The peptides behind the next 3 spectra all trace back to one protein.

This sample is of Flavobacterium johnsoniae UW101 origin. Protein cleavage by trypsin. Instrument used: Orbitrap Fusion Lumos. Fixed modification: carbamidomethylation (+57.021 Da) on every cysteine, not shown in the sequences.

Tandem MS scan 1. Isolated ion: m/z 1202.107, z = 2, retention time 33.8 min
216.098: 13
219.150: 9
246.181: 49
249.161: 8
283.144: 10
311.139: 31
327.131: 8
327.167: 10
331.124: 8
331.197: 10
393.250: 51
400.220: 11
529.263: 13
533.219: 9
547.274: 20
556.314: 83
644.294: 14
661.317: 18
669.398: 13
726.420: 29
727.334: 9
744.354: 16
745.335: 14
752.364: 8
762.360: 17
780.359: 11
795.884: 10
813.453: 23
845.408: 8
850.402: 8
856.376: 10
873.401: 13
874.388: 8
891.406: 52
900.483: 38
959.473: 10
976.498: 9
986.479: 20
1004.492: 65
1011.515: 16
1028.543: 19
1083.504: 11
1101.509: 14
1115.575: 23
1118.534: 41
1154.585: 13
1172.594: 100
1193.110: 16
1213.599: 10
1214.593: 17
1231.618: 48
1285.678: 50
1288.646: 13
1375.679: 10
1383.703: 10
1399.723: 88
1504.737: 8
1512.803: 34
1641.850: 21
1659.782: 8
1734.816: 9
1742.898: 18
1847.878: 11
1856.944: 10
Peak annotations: 246.181 y2; 393.250 y3; 556.314 y4; 669.398 y5; 726.420 y6; 813.453 y7; 900.483 y8; 1028.543 y9; 1115.575 y10; 1172.594 y11; 1285.678 y12; 1399.723 y13; 1512.803 y14; 1641.850 y15; 1742.898 y16; 1856.944 y17; 331.197 b3; 547.274 b5; 661.317 b6; 762.360 b7; 891.406 b8; 1004.492 b9; 1118.534 b10; 1231.618 b11; 1288.646 b12; 1375.679 b13; 752.364 b14(2+); 795.884 b15(2+); 1734.816 b17; 1011.515 y9-17; 1154.585 y11-18; 400.220 b4-18; 529.263 b5-18; 644.294 b6-17; 744.354 b7-18; 745.335 b7-17; 873.401 b8-18; 874.388 b8-17; 986.479 b9-18; 1101.509 b10-17; 1213.599 b11-18; 1214.593 b11-17; 1659.782 b16-18; 976.498 a9; 1193.110 parent-18(2+); 216.098 int(NT); 283.144 int(YF-28); 311.139 int(YF); 331.124 int(SEN)
First choice: KTTSENTEINLGSQSSGIYFVK [0.99]

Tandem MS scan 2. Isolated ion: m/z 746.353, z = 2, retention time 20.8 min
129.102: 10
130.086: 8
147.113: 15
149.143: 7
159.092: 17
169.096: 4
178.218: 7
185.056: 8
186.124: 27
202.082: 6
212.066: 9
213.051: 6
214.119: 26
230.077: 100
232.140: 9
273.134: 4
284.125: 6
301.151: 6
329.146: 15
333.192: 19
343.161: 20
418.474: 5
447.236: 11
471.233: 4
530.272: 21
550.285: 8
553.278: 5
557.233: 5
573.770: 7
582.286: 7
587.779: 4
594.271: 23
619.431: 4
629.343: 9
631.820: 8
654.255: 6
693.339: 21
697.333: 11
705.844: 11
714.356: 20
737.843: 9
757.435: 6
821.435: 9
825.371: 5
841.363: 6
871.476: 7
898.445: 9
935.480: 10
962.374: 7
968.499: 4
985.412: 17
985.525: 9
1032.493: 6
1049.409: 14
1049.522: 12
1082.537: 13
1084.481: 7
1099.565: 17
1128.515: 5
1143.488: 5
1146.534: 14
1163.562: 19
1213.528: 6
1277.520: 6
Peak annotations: 147.113 y1; 333.192 y2; 447.236 y3; 594.271 y4; 693.339 y5; 821.435 y6; 935.480 y7; 1049.522 y8; 1163.562 y9; 582.286 y9(2+); 631.820 y10(2+); 230.077 b2; 329.146 b3; 557.233 b5; 898.445 b8; 129.102 y1-18; 130.086 y1-17; 530.272 y4-64; 629.343 y5-64; 757.435 y6-64; 871.476 y7-64; 985.525 y8-64; 1032.493 y8-17; 1099.565 y9-64; 1146.534 y9-17; 550.285 y9-64(2+); 573.770 y9-17(2+); 212.066 b2-18; 213.051 b2-17; 654.255 b6-17; 202.082 a2; 301.151 a3; 714.356 parent-64(2+); 737.843 parent-17(2+); 186.124 int(NV-28); 214.119 int(NV); 471.233 int(NNNK); 159.092 imm(W)
First choice: DNVNNNKVM(+15.99)NWK [0.99]

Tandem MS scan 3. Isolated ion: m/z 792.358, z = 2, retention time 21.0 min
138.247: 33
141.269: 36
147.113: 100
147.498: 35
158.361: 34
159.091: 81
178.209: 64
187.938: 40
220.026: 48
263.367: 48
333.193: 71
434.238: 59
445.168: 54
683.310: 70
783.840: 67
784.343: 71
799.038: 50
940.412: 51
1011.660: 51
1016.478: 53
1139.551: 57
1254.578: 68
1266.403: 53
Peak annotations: 147.113 y1; 333.193 y2; 434.238 y3; 940.412 y7; 1139.551 y9; 1254.578 y10; 445.168 b4; 683.310 y11-17(2+); 783.840 parent-17(2+); 159.091 imm(W); 784.343 parent-17(2+) isotope
First choice: NSQDAKNNYDTWK [0.99]

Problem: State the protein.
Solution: cellulase (Fjoh_1022, A5FL64).

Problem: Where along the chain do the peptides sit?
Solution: NSQDAKNNYDTWK (39-51), DNVNNNKVMNWK (103-114), KTTSENTEINLGSQSSGIYFVK (428-449).

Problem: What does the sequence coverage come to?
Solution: They account for 47 of the protein's 465 residues (10%).